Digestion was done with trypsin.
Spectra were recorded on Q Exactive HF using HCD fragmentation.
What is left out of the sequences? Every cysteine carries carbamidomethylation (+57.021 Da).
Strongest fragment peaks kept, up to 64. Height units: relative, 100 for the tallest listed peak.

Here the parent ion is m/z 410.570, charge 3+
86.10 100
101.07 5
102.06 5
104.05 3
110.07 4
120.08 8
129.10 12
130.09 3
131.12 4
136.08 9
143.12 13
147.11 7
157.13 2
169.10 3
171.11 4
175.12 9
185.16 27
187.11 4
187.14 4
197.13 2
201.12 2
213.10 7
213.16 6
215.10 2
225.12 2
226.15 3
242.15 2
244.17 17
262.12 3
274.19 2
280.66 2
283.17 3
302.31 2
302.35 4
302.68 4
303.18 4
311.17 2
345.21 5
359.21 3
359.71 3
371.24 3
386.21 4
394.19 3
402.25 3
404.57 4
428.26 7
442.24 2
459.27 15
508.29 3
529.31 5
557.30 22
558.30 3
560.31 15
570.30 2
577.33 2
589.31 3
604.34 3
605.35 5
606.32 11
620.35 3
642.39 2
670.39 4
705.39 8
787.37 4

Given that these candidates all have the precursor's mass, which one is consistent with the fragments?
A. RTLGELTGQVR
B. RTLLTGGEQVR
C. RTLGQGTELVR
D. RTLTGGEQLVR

Choose A, RTLGELTGQVR. For the b and y ions, the match counts are 10 for A, 5 for B, 4 for C and 4 for D.

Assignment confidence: very high
Labelled peaks: y1 at 175.12, y2 at 274.19, y3 at 402.25, y4 at 459.27, y5 at 560.31, y5²⁺ at 280.66, b3 at 371.24, b4 at 428.26, b5 at 557.30, b6 at 670.39, y4-NH3 at 442.24, a5 at 529.31, a6 at 642.39, p-H2O³⁺ at 404.57, internal-LG-CO at 143.12, internal-LG at 171.11, imm(L/I) at 86.10, imm(Q) at 101.07, imm(E) at 102.06